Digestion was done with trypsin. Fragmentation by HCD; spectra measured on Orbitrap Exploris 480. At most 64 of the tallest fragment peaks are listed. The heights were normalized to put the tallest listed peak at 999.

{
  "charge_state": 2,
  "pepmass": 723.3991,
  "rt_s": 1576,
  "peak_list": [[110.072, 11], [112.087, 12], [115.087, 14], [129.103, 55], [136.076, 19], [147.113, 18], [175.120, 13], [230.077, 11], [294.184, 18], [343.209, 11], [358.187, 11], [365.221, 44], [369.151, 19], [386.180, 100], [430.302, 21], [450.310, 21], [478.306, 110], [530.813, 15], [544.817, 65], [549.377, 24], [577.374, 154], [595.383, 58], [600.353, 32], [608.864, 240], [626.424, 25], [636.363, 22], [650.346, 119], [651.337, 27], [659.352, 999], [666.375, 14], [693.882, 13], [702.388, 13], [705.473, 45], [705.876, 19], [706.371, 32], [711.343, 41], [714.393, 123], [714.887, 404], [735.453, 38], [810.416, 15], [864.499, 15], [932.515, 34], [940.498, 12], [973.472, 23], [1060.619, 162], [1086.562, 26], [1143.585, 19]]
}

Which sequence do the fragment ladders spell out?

The precursor sits at m/z 723.3991 with charge 2+, so the neutral mass is 1444.784 Da.

y series (read from the C-terminus; start 19.018, water plus a proton):
y1 147.113: +128.095 = K
y(n) 735.453: +588.340 = an unassigned stretch
y(n) 864.499: +129.046 = E
y(n) 1060.619: +196.120 = a gap consistent with P + V
From the last y ion to the intact peptide (MH+): 385.17 = an unassigned stretch

b ions in order from the N-terminus, measured from a proton (1.007):
b2 230.077: +229.070 = a gap consistent with D + N
b3 386.180: +156.103 = R
b(n) 711.343: +325.163 = an unassigned stretch
b(n) 810.416: +99.073 = V
b(n) 973.472: +163.056 = Y
b(n) 1086.562: +113.090 = L/I
b(n) 1143.585: +57.023 = G
MH+ - H2O - last b ion: 284.20 = a gap consistent with K + R

Joining the ladders at b 1143.585 and y 147.113: 156.10 = R

That gives <229.070>R<196.120>EVYLGRK; these steps do not settle the rest. Mass does not tell L from I, so L stands for either.

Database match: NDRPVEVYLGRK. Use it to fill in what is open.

ND weighs 229.070, for the gap of 229.070.
PV weighs 196.121, for the gap of 196.120.
Total: 1444.779 Da calculated, 1444.784 Da from the precursor.

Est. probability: 0.99
Assigned peaks:
imm(R-17) 112.087
y1-18 129.103
imm(Y) 136.076
y1 147.113
b2 230.077
y3-17 343.209
a3 358.187
b3-17 369.151
b3 386.180
y9(2+) 530.813
y10-17(2+) 600.353
y10(2+) 608.864
b11(2+) 650.346
y11(2+) 666.375
b6 711.343
prec-18(2+) 714.393
prec-17(2+) 714.887
y6 735.453
b7 810.416
y7 864.499
b8 973.472
y9 1060.619
b9 1086.562
b10 1143.585